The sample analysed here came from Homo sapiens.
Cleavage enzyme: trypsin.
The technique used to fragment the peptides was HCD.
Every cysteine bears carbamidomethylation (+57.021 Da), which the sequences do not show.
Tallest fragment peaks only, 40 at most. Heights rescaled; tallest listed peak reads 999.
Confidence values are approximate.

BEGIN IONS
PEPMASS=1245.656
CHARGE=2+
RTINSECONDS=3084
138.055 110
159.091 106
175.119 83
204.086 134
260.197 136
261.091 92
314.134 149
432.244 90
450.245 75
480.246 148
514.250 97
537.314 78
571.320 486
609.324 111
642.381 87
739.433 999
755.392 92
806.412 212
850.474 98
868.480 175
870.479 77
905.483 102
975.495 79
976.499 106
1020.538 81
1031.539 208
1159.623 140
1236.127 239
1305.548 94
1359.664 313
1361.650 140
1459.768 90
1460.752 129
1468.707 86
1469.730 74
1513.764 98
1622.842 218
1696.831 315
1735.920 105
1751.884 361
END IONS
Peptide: SPEVTLQLYNSVKYEPPLGDIK (0.99)
Protein: Interleukin-12 receptor subunit beta-1 (IL12RB1, P42701); Location: 126-147; Protein's organism: Homo sapiens
Annotated peaks: 260.197 = y2; 314.134 = b3; 432.244 = y4; 480.246 = internal PPLGD; 514.250 = b5; 609.324 = b6-H2O; 642.381 = y6; 739.433 = y7; 755.392 = b7; 868.480 = b8; 1031.539 = b9; 1159.623 = y10; 1459.768 = b13; 1622.842 = b14; 1735.920 = y15; 1751.884 = b15